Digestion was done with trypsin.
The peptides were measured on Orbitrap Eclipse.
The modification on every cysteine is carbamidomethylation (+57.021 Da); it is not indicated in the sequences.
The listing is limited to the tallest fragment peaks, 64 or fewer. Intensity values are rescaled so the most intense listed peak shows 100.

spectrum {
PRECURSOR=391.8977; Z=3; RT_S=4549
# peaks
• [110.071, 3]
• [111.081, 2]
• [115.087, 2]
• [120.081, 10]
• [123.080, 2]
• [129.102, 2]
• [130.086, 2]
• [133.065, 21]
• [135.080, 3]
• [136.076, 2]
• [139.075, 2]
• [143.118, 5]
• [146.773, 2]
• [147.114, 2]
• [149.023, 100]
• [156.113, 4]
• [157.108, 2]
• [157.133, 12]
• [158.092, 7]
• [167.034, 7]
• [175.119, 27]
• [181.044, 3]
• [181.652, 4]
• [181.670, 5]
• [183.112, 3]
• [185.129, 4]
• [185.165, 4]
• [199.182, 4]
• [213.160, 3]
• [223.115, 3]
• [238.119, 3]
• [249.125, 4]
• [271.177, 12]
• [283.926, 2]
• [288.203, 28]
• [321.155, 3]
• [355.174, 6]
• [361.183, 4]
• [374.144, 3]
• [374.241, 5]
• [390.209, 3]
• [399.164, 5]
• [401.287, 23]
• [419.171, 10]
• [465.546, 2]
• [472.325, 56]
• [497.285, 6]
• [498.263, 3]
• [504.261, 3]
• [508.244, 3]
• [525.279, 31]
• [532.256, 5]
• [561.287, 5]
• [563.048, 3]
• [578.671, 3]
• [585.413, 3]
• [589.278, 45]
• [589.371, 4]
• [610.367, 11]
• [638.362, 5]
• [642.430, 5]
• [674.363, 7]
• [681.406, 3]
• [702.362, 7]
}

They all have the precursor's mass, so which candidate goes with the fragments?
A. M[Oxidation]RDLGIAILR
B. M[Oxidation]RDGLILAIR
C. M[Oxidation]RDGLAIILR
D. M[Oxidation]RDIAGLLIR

A, namely M[Oxidation]RDLGIAILR.

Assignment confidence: almost certain, 99%
Marked peaks: 472.325 (y4+); 589.278 (b5+); 525.279 (b5-CH4SO+); 288.203 (y2+); 175.119 (y1+); 401.287 (y3+); 271.177 (y2-NH3+); 419.171 (b3+); 674.363 (a6+); 702.362 (b6+); 158.092 (y1-NH3+); 355.174 (b3-CH4SO+); 642.430 (y6+); 561.287 (a5+); 532.256 (b4+); 638.362 (b6-CH4SO+); 504.261 (a4+); 585.413 (y5+); 157.108 (y1-H2O+)